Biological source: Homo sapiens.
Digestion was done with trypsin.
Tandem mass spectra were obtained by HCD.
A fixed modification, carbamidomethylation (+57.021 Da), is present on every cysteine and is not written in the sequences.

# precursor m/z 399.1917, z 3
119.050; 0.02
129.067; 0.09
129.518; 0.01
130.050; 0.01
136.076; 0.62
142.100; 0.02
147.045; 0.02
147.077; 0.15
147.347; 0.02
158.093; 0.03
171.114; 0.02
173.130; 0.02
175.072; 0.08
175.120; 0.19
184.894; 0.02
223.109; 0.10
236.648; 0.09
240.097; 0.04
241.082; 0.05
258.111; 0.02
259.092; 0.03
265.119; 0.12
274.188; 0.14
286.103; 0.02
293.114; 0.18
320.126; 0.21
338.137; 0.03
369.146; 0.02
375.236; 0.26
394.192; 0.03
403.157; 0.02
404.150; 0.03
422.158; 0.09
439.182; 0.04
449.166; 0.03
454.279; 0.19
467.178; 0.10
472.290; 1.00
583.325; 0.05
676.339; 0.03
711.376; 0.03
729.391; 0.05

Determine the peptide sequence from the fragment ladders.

The neutral mass of the precursor (m/z 399.1917, 3+) is 1194.553 Da.

We read the y series from the C-terminus, starting from water plus a proton (19.018):
y1 175.120: +156.102 = R
y2 274.188: +99.068 = V
y3 375.236: +101.048 = T
y4 472.290: +97.054 = P
y6 729.391: +257.101 = a gap consistent with A + W, or C(+57.02) + P, or E + Q
Step from the last y ion to MH+: 466.17 = a gap (residues unknown)

b ladder as read from the N-terminus, with a proton (1.007) as the base:
b2 175.072: +174.065 = perhaps S + S
b3 338.137: +163.065 = Y
b4 467.178: +129.041 = E

These singly charged ions give only part of the sequence: <174.065>YE<257.101>PTVR.

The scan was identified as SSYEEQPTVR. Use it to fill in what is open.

The gap of 174.065 is SS, calculated 174.064.
The gap of 257.101 is EQ, calculated 257.101.
The whole peptide comes to 1194.552 Da, against 1194.553 measured.

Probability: 0.99
Peaks accounted for:
136.076 imm. Y
147.077 a2
158.093 y1-NH3
175.072 b2
175.120 y1
236.648 y4^2
240.097 internal EQ-H2O
241.082 internal EE-H2O
258.111 internal EQ
259.092 internal EE
265.119 internal YE-CO
274.188 y2
293.114 internal YE
320.126 b3-H2O
338.137 b3
375.236 y3
404.150 internal YEE-H2O
422.158 internal YEE
439.182 a4
449.166 b4-H2O
454.279 y4-H2O
467.178 b4
472.290 y4
583.325 y5-NH3
711.376 y6-H2O
729.391 y6